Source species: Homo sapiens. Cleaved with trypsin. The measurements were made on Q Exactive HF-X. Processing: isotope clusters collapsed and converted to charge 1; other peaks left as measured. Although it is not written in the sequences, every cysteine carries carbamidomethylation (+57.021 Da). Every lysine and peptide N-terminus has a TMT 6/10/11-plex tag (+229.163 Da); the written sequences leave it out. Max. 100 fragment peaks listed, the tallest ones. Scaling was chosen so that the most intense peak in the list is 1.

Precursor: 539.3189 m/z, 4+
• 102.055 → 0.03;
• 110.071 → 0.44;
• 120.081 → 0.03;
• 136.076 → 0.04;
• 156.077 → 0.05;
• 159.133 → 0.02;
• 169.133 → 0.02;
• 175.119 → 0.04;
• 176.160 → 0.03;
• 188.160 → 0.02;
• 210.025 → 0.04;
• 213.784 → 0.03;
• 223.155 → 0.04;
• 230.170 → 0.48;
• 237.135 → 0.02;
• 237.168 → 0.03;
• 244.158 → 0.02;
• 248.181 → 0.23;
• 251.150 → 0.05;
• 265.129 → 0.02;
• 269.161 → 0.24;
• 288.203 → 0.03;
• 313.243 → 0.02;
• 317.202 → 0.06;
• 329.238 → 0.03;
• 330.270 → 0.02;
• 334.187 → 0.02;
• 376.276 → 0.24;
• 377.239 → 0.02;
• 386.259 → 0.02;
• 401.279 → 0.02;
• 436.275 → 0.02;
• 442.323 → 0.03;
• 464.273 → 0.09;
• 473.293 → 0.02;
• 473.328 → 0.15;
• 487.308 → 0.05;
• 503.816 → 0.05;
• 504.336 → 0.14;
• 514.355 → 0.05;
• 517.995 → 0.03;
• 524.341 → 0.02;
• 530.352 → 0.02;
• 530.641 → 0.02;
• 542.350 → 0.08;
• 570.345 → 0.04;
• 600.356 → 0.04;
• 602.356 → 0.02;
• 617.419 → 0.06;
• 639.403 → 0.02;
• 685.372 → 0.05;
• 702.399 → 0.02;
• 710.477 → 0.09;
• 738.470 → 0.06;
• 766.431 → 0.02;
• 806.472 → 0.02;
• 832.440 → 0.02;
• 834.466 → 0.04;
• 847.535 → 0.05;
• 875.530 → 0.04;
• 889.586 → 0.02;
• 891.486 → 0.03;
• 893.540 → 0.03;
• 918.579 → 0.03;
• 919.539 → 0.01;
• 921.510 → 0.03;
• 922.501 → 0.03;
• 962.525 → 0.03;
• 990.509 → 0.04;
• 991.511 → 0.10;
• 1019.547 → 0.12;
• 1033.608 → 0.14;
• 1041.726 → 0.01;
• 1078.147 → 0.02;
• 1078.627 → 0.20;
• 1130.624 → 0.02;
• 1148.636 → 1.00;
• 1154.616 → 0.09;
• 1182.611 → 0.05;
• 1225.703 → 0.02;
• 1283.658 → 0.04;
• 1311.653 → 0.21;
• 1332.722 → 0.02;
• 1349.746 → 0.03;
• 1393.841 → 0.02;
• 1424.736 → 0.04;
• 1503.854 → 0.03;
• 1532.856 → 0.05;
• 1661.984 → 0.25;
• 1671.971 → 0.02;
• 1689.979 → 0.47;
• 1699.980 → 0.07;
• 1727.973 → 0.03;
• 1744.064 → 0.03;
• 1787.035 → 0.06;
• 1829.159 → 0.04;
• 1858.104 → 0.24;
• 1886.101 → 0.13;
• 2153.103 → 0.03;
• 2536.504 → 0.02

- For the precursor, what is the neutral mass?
  2153.246 Da, from (m/z − 1.00728) × 4.

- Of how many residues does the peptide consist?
  13 amino acid residues.

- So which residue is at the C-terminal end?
  Residue: leucine or isoleucine (L/I).

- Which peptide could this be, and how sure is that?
  SFPKDDPSKPVHL (almost certain, 99%)

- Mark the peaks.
  imm. H = 110.071, imm. F = 120.081, cleaved tag = 230.170, y2-H2O = 251.150, y2 = 269.161, b1 = 317.202, int. PVH = 334.187, a2 = 436.275, b2 = 464.273, y7++ = 503.816, int. PSK-H2O = 524.341, int. PSK = 542.350, int. PKD = 570.345, int. PSKP = 639.403, int. PKDD = 685.372, int. PSKPV = 738.470, int. PSKPVH = 875.530, b4 = 918.579, y12++ = 919.539, b5 = 1033.608, b6-H2O = 1130.624, b6 = 1148.636, b8 = 1332.722, a9 = 1661.984, b9-H2O = 1671.971, b9 = 1689.979, b10 = 1787.035, a11 = 1858.104, b11 = 1886.101

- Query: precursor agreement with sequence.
  We calculate m/z 539.3186, so the error is +0.5 ppm.

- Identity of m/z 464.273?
  m/z 464.273 is due to b2, that is, the first 2 residues (SF), charge 1+.

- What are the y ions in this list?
  y2, y7 and y12.

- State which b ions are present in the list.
  b1, b2, b4, b5, b6, b8, b9, b10 and b11.